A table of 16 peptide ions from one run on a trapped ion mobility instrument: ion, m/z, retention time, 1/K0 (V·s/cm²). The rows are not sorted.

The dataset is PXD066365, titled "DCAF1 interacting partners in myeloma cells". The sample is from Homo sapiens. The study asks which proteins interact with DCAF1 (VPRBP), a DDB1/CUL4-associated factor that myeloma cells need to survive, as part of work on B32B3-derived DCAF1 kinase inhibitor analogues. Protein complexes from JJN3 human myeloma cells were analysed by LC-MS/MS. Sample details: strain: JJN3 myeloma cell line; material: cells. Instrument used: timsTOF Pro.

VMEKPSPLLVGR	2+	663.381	53.3	0.950
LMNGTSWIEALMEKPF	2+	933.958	114.3	1.107
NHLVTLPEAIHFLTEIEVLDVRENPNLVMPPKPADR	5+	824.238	111.1	1.021
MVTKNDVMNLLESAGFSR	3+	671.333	99.9	0.849
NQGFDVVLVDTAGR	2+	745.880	83.2	0.980
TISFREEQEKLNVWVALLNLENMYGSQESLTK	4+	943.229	111.7	0.948
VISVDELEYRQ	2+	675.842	71.8	0.948
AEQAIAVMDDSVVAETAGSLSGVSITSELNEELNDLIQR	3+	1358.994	118.7	1.275
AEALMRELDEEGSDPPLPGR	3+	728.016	80.7	0.862
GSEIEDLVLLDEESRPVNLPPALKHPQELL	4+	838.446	105.8	1.028
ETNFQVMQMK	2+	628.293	62.7	0.915
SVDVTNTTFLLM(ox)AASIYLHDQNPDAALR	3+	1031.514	110.6	1.085
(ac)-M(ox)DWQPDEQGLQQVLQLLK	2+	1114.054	117.9	1.313
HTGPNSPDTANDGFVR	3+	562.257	41.1	0.806
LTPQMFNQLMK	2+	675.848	86.9	0.956
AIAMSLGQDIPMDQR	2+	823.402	83.4	1.033